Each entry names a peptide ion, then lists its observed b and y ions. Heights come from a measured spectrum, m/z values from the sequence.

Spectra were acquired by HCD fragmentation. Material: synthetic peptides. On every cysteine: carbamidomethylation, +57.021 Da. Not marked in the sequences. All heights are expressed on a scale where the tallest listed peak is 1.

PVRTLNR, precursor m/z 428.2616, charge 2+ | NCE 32
175.119,1.00 [y1+]
503.294,0.60 [y4+]
681.404,0.56 [b6+]
197.128,0.23 [b2+]
330.201,0.21 [y5++]
567.361,0.20 [b5+]
353.230,0.18 [b3+]
379.735,0.16 [y6++]
402.246,0.14 [y3+]
289.162,0.11 [y2+]
341.206,0.07 [b6++]
454.277,0.07 [b4+]
659.395,0.04 [y5+]
284.184,0.03 [b5++]

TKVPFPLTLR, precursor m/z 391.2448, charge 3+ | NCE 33
599.388,1.00 [y5+]
389.251,0.82 [y3+]
502.335,0.71 [y4+]
175.119,0.37 [y1+]
329.218,0.35 [b3+]
426.271,0.33 [b4+]
573.340,0.28 [b5+]
230.150,0.20 [b2+]
300.197,0.17 [y5++]
288.203,0.10 [y2+]
335.700,0.03 [b6++]

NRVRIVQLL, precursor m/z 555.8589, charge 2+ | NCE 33
433.770,1.00 [b7++]
490.312,0.80 [b8++]
840.567,0.58 [y7+]
245.186,0.56 [y2+]
132.102,0.44 [y1+]
369.740,0.31 [b6++]
263.664,0.27 [b4++]
271.151,0.22 [b2+]
526.321,0.18 [b4+]
498.837,0.15 [y8++]
741.498,0.15 [y6+]
738.473,0.11 [b6+]
320.206,0.09 [b5++]
373.245,0.09 [y3+]
866.532,0.09 [b7+]
639.405,0.04 [b5+]

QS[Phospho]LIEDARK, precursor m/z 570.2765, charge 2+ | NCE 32
618.321,1.00 [y5+]
374.251,0.57 [y3+]
731.405,0.43 [y6+]
489.278,0.36 [y4+]
366.206,0.18 [y6++]
844.489,0.14 [y7+]
147.113,0.09 [y1+]
497.224,0.08 [b8++]
422.748,0.06 [y7++]
303.214,0.05 [y2+]
296.064,0.04 [b2+]
309.664,0.02 [y5++]
506.247,0.02 [y8++]

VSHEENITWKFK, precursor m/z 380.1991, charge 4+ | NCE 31
608.355,1.00 [y4+]
709.403,0.96 [y5+]
294.181,0.85 [y2+]
422.276,0.62 [y3+]
147.113,0.31 [y1+]
355.205,0.23 [y5++]
473.574,0.17 [y11+++]
696.295,0.15 [b6+]
533.290,0.11 [y8++]
304.681,0.10 [y4++]
444.563,0.08 [y10+++]
453.209,0.06 [b4+]
582.252,0.05 [b5+]
597.811,0.05 [y9++]
348.651,0.04 [b6++]
411.747,0.04 [y6++]
822.487,0.04 [y6+]
936.530,0.03 [y7+]
162.587,0.02 [b3++]
227.108,0.02 [b4++]
468.769,0.02 [y7++]
809.379,0.02 [b7+]
187.108,0.01 [b2+]

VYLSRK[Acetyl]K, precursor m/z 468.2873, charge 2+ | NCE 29
673.436,1.00 [y5+]
418.753,0.59 [y6++]
560.352,0.39 [y4+]
836.499,0.33 [y6+]
263.139,0.30 [b2+]
337.221,0.23 [y5++]
147.113,0.04 [y1+]
473.319,0.03 [y3+]
789.462,0.03 [b6+]
317.218,0.02 [y2+]
376.223,0.02 [b3+]
619.356,0.01 [b5+]

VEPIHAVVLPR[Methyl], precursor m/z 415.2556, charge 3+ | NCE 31
668.445,1.00 [y6+]
403.256,0.94 [y7++]
597.408,0.65 [y5+]
498.340,0.42 [y4+]
805.504,0.31 [y7+]
229.118,0.28 [b2+]
286.187,0.22 [y2+]
189.135,0.18 [y1+]
399.271,0.15 [y3+]
508.324,0.14 [y9++]
459.798,0.06 [y8++]
918.588,0.04 [y8+]

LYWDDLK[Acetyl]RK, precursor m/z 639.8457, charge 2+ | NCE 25
501.772,1.00 [y7++]
1002.537,0.63 [y7+]
583.304,0.50 [y8++]
277.155,0.30 [b2+]
816.457,0.28 [y6+]
701.430,0.21 [y5+]
586.404,0.15 [y4+]
1132.579,0.08 [b8+]
578.261,0.07 [b4+]
693.288,0.06 [b5+]
303.214,0.05 [y2+]
463.234,0.05 [b3+]
147.113,0.03 [y1+]
473.319,0.03 [y3+]
566.793,0.03 [b8++]
1165.600,0.03 [y8+]
408.732,0.02 [y6++]

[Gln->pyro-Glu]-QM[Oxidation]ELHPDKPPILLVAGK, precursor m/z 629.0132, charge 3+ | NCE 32
454.302,1.00 [y9++]
810.545,0.61 [y8+]
624.390,0.53 [y12++]
638.260,0.50 [b5+]
907.598,0.43 [y9+]
388.117,0.35 [b3+]
600.408,0.28 [y6+]
275.171,0.26 [y3+]
978.435,0.23 [b8+]
204.134,0.22 [y2+]
259.075,0.20 [b2+]
147.113,0.18 [y1+]
538.247,0.17 [b9++]
374.240,0.16 [y4+]
405.776,0.16 [y8++]
487.324,0.16 [y5+]
692.919,0.16 [y13++]
850.340,0.14 [b7+]
713.492,0.13 [y7+]
643.316,0.08 [b11++]
756.400,0.08 [b13++]
518.350,0.07 [y10++]
586.774,0.05 [b10++]
805.934,0.05 [b14++]
813.983,0.05 [y15++]
1035.693,0.05 [y10+]
699.858,0.04 [b12++]
501.201,0.03 [b4+]
1247.772,0.03 [y12+]

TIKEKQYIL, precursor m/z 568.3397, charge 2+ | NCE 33
921.540,1.00 [y7+]
215.139,0.51 [b2+]
891.493,0.45 [b7+]
461.274,0.39 [y7++]
245.186,0.32 [y2+]
446.250,0.32 [b7++]
502.792,0.21 [b8++]
728.430,0.21 [b6+]
132.102,0.20 [y1+]
793.445,0.20 [y6+]
472.277,0.17 [b4+]
664.403,0.16 [y5+]
600.372,0.12 [b5+]
1004.578,0.09 [b8+]
343.234,0.05 [b3+]
364.719,0.04 [b6++]
517.816,0.04 [y8++]
536.308,0.04 [y4+]

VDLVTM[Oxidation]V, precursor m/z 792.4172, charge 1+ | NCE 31
328.187,1.00 [b3+]
366.169,0.98 [y3+]
265.122,0.51 [y2+]
215.103,0.22 [b2+]
427.255,0.13 [b4+]
528.303,0.12 [b5+]
465.238,0.07 [y4+]
578.322,0.03 [y5+]
675.338,0.03 [b6+]

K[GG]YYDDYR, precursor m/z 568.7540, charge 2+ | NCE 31
731.299,1.00 [y5+]
338.182,0.79 [y2+]
894.363,0.57 [y6+]
568.236,0.20 [y4+]
453.209,0.13 [y3+]
406.208,0.10 [b2+]
175.119,0.07 [y1+]
799.326,0.06 [b5+]

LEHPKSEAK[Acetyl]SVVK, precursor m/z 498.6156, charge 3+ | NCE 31
557.827,1.00 [y10++]
626.356,0.58 [y11++]
147.113,0.37 [y1+]
889.499,0.35 [y8+]
380.193,0.33 [b3+]
690.878,0.24 [y12++]
243.134,0.19 [b2+]
673.424,0.19 [y6+]
246.181,0.16 [y2+]
1114.647,0.16 [y10+]
432.282,0.15 [y4+]
1017.594,0.12 [y9+]
509.301,0.11 [y9++]
575.299,0.11 [b10++]
602.387,0.11 [y5+]
531.783,0.08 [b9++]
173.128,0.07 [y3++]
802.467,0.07 [y7+]
411.211,0.03 [b7++]
605.341,0.03 [b5+]
624.833,0.03 [b11++]
345.250,0.02 [y3+]
477.246,0.02 [b4+]

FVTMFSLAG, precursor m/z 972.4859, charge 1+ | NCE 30
348.192,1.00 [b3+]
247.144,0.27 [b2+]
479.232,0.21 [b4+]
713.333,0.09 [b6+]
626.301,0.06 [b5+]
826.417,0.05 [b7+]
260.160,0.04 [y3+]
347.193,0.04 [y4+]